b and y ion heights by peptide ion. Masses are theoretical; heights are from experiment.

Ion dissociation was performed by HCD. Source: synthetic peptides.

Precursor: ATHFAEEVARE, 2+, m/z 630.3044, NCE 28
- 148.060 = 2 y1
- 173.092 = 2 b2
- 304.162 = 3 y2
- 310.151 = 35 b3
- 375.199 = 4 y3
- 457.219 = 14 b4
- 474.267 = 6 y4
- 475.733 = 1 y8++
- 528.257 = 7 b5
- 544.262 = 100 y9++
- 556.778 = 9 b10++
- 594.786 = 13 y10++
- 603.310 = 8 y5
- 657.299 = 3 b6
- 732.352 = 13 y6
- 786.342 = 3 b7
- 803.389 = 38 y7
- 885.410 = 1 b8
- 950.458 = 37 y8
- 956.447 = 1 b9
- 1087.517 = 3 y9
- 1112.548 = 1 b10

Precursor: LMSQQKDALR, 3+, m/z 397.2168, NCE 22
- 175.119 = 1 y1
- 245.132 = 5 b2
- 288.203 = 1 y2
- 301.685 = 1 y5++
- 332.164 = 1 b3
- 359.240 = 2 y3
- 365.714 = 1 y6++
- 416.205 = 1 b7++
- 429.743 = 1 y7++
- 451.724 = 1 b8++
- 460.222 = 1 b4
- 473.259 = 100 y8++
- 474.267 = 14 y4
- 538.779 = 68 y9++
- 588.281 = 1 b5
- 602.362 = 3 y5
- 730.421 = 4 y6
- 858.479 = 1 y7
- 902.440 = 1 b8
- 945.511 = 1 y8

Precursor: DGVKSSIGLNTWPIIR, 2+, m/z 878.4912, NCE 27
- 175.119 = 30 y1
- 272.124 = 12 b3
- 288.203 = 6 y2
- 400.219 = 9 b4
- 487.251 = 27 b5
- 498.340 = 66 y4
- 574.283 = 16 b6
- 684.419 = 22 y5
- 687.367 = 27 b7
- 742.933 = 77 y13++
- 744.389 = 5 b8
- 785.467 = 10 y6
- 792.467 = 7 y14++
- 820.978 = 80 y15++
- 857.473 = 14 b9
- 899.510 = 32 y7
- 971.516 = 5 b10
- 1012.594 = 17 y8
- 1069.615 = 100 y9
- 1182.699 = 24 y10
- 1258.643 = 11 b12
- 1269.731 = 32 y11
- 1356.763 = 42 y12

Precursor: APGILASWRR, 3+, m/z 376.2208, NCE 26
- 169.097 = 3 b2
- 175.119 = 3 y1
- 226.119 = 1 b3
- 259.153 = 1 y3++
- 302.669 = 1 y4++
- 331.220 = 1 y2
- 338.188 = 2 y5++
- 339.203 = 1 b4
- 394.730 = 12 y6++
- 451.272 = 10 y7++
- 479.783 = 100 y8++
- 517.299 = 1 y3
- 528.309 = 28 y9++
- 604.331 = 1 y4
- 675.369 = 2 y5
- 788.453 = 1 y6

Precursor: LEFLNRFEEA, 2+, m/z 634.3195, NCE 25
- 219.098 = 14 y2
- 243.134 = 98 b2
- 348.140 = 4 y3
- 387.219 = 2 b6++
- 390.202 = 32 b3
- 439.722 = 1 y7++
- 460.753 = 1 b7++
- 495.209 = 4 y4
- 503.286 = 5 b4
- 513.256 = 21 y8++
- 525.274 = 16 b8++
- 577.777 = 3 y9++
- 589.796 = 27 b9++
- 617.329 = 2 b5
- 651.310 = 8 y5
- 765.353 = 43 y6
- 773.430 = 10 b6
- 878.437 = 35 y7
- 920.499 = 13 b7
- 1025.505 = 100 y8
- 1049.542 = 38 b8
- 1154.548 = 13 y9
- 1178.584 = 2 b9

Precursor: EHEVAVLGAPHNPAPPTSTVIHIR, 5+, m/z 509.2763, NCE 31
- 175.119 = 8 y1
- 213.135 = 3 y3++
- 267.109 = 3 b2
- 269.677 = 2 y4++
- 283.632 = 3 b5++
- 288.203 = 4 y2
- 369.735 = 3 y6++
- 374.221 = 19 y10+++
- 389.708 = 4 b7++
- 396.151 = 10 b3
- 413.251 = 5 y7++
- 418.879 = 6 b12+++
- 425.262 = 12 y3
- 451.230 = 2 b13+++
- 463.775 = 5 y8++
- 495.220 = 9 b4
- 512.301 = 32 y9++
- 538.346 = 18 y4
- 546.302 = 7 y15+++
- 560.827 = 100 y10++
- 566.257 = 22 b5
- 570.793 = 6 b11++
- 588.988 = 4 y17+++
- 627.815 = 40 b12++
- 637.414 = 6 y5
- 665.325 = 32 b6
- 676.341 = 7 b13++
- 711.860 = 11 b14++
- 716.408 = 6 y21+++
- 738.462 = 6 y6
- 760.386 = 3 b15++
- 778.409 = 3 b7
- 825.494 = 14 y7
- 835.431 = 4 b8
- 906.468 = 3 b9
- 926.542 = 13 y8
- 1023.595 = 14 y9
- 1120.647 = 5 y10

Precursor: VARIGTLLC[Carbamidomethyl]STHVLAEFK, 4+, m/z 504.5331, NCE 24
- 147.113 = 7 y1
- 294.181 = 14 y2
- 356.229 = 5 b7++
- 397.866 = 7 y10+++
- 412.771 = 3 b8++
- 422.240 = 3 y7++
- 435.560 = 13 y11+++
- 473.255 = 5 y12+++
- 494.261 = 4 y4
- 497.319 = 4 b5
- 516.280 = 19 y9++
- 586.826 = 4 b11++
- 596.295 = 100 y10++
- 598.367 = 28 b6
- 607.345 = 10 y5
- 615.673 = 11 y16+++
- 639.352 = 53 y17+++
- 652.837 = 62 y11++
- 704.890 = 4 b13++
- 706.413 = 5 y6
- 709.379 = 12 y12++
- 711.451 = 40 b7
- 761.432 = 6 b14++
- 824.535 = 4 b8

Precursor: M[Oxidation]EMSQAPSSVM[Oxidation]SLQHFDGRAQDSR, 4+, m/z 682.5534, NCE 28
- 175.119 = 8 y1
- 262.151 = 38 y2
- 277.085 = 32 b2
- 395.202 = 28 y7++
- 408.126 = 27 b3
- 555.258 = 6 y14+++
- 588.281 = 5 y15+++
- 594.779 = 8 y10++
- 617.292 = 7 y16+++
- 646.302 = 7 y17+++
- 658.808 = 10 y11++
- 678.653 = 100 y18+++
- 694.253 = 13 b6
- 702.332 = 37 y19+++
- 715.350 = 8 y12++
- 758.866 = 12 y13++
- 774.029 = 15 y21+++
- 789.396 = 10 y7
- 817.710 = 9 y22+++
- 832.384 = 22 y14++
- 881.918 = 12 y15++
- 925.434 = 9 y16++
- 1017.477 = 43 y18++
- 1052.995 = 13 y19++